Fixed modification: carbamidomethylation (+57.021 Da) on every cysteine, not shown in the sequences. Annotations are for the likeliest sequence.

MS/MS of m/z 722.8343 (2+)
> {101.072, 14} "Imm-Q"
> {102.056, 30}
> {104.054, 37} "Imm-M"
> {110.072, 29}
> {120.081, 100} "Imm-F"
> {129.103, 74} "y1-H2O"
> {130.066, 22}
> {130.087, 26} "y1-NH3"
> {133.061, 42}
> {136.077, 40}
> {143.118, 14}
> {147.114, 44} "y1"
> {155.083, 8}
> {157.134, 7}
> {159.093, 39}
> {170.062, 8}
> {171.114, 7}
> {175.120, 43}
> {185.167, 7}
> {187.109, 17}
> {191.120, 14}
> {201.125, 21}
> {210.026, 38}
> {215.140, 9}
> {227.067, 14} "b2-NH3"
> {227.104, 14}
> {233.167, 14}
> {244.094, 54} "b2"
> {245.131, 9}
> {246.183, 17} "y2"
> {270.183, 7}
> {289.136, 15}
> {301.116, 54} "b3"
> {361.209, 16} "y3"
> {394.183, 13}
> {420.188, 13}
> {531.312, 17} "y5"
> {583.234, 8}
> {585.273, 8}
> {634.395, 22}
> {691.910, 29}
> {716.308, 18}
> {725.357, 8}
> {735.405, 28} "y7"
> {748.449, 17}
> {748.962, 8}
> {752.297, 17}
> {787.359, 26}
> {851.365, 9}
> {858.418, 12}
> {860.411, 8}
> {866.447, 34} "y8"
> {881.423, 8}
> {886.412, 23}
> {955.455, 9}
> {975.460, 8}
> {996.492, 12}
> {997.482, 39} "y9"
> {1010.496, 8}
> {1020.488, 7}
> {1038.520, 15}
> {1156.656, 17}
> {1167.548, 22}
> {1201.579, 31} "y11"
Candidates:
- DQGFMMGFGIDVK, 99%
PTMs: none
Chemical formula: C64H97N15O19S2
Theoretical neutral mass: 1443.6527 Da
Intensity explained: 43%
Order not fixed by the main ion series: D1-Q2, G7-F8, G9-I10

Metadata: enzyme=trypsin. The instrument in this experiment was Q Exactive.